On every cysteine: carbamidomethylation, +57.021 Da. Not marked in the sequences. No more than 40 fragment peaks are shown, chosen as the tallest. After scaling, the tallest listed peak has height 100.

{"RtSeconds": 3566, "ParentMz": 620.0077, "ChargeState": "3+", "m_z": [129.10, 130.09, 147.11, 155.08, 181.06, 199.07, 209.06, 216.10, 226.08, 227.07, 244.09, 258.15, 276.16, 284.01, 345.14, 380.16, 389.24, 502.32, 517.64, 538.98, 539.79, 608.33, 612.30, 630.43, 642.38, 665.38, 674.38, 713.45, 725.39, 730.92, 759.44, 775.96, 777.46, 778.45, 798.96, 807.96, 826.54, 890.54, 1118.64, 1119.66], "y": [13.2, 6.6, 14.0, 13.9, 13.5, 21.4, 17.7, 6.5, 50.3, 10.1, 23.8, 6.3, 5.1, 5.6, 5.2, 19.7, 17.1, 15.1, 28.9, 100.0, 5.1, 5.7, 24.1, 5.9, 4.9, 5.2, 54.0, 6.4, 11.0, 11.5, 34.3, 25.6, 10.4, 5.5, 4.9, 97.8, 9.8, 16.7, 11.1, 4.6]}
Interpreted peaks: y1-H2O = 129.10, y1-NH3 = 130.09, y1 = 147.11, int(PG) = 155.08, a2 = 216.10, b2-H2O = 226.08, b2-NH3 = 227.07, b2 = 244.09, y2-H2O = 258.15, y2 = 276.16, int(TQD) = 345.14, b4-H2O = 380.16, y3 = 389.24, y14^3+ = 538.98, b6 = 612.30, y11-CH4SO^2+ = 642.38, y11-H2O^2+ = 665.38, y11^2+ = 674.38, y12^2+ = 730.92, y13^2+ = 759.44, y14-CH4SO^2+ = 775.96, y6 = 777.46, y14-H2O^2+ = 798.96, y14^2+ = 807.96, y7 = 890.54
Peptide candidates:
1) ENPGLTQDIIM(+15.99)KILEK [very high, 99%]
Modified residues: oxidation on M11; Theoretical neutral mass: 1856.9918 Da; Bond coverage: 10 of 15

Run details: Source species: Homo sapiens. Proteins were cut into peptides with trypsin. Precursors were fragmented using HCD.